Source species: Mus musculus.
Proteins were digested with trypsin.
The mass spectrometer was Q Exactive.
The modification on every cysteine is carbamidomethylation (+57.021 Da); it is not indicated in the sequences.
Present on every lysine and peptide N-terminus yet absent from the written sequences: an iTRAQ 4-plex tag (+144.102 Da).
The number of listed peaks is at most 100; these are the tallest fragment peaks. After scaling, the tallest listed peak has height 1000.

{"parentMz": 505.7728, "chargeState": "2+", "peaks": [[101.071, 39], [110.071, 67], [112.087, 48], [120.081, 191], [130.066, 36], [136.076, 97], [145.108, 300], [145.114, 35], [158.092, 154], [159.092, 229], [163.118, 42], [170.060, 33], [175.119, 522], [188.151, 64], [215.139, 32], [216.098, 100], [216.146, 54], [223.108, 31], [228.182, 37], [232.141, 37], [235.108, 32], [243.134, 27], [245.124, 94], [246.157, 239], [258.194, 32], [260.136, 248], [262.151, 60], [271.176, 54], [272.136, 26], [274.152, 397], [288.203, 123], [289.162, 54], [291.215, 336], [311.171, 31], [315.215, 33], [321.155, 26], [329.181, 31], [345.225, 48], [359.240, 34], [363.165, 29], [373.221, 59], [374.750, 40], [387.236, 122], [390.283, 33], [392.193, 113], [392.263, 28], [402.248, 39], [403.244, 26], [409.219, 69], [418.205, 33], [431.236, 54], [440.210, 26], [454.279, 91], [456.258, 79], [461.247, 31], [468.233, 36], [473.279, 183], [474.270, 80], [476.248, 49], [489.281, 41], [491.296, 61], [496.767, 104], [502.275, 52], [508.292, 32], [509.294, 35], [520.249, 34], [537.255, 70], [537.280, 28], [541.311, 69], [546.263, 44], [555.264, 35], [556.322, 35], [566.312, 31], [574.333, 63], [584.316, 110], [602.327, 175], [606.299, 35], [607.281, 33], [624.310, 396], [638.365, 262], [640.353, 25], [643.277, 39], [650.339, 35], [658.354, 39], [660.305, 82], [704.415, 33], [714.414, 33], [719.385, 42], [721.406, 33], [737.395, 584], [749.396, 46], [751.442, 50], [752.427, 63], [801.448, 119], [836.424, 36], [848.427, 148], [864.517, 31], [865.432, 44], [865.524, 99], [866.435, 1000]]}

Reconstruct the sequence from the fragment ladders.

Precursor m/z = 505.7728, charge = 2+, neutral mass = 1009.531 Da.

y series, reading in from the C-terminus, initial value water plus a proton (19.018):
y1 175.119: +156.101 = R
y2 262.151: +87.032 = S
y3 409.219: +147.068 = F
y4 537.280: +128.061 = Q
y5 624.310: +87.030 = S
y6 737.395: +113.085 = L/I
From the end of the y ladder to the whole peptide (MH+): 273.14 = E with the terminal +144.10

b series read N-terminus first; origin at a proton (1.007):
b1 274.152: +273.145 = E with the terminal +144.10
b2 387.236: +113.084 = L/I
b3 474.270: +87.034 = S
b4 602.327: +128.057 = Q
b5 749.396: +147.069 = F
b6 836.424: +87.028 = S
End of the b ladder to MH+ - H2O: 156.10 = R

The peptide matched here is EISQFSR; its mass is calculated as 1009.531 Da. The steps do not tell L from I, so the letters chosen there are not shown by the ladders.

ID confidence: very high
Fragment assignments: 737.395 [y6] | 175.119 [y1] | 274.152 [b1] | 624.310 [y5] | 145.108 [cleaved tag] | 260.136 [y4-18(2+)] | 246.157 [a1] | 120.081 [Imm-F] | 602.327 [b4] | 158.092 [y1-17] | 387.236 [b2] | 392.193 [y3-17] | 584.316 [b4-18] | 496.767 [parent-18(2+)] | 216.098 [int SQ] | 245.124 [y2-17] | 474.270 [b3] | 456.258 [b3-18] | 409.219 [y3] | 574.333 [a4] | 262.151 [y2] | 476.248 [int ISQF] | 112.087 [Imm-R-17] | 749.396 [b5] | 719.385 [y6-18] | 101.071 [Imm-Q] | 836.424 [b6] | 606.299 [y5-18] | 520.249 [y4-17] | 359.240 [a2] | 607.281 [y5-17] | 235.108 [int FS] | 311.171 [int ISQ-18] | 329.181 [int ISQ] | 363.165 [int SQF] | 537.280 [y4]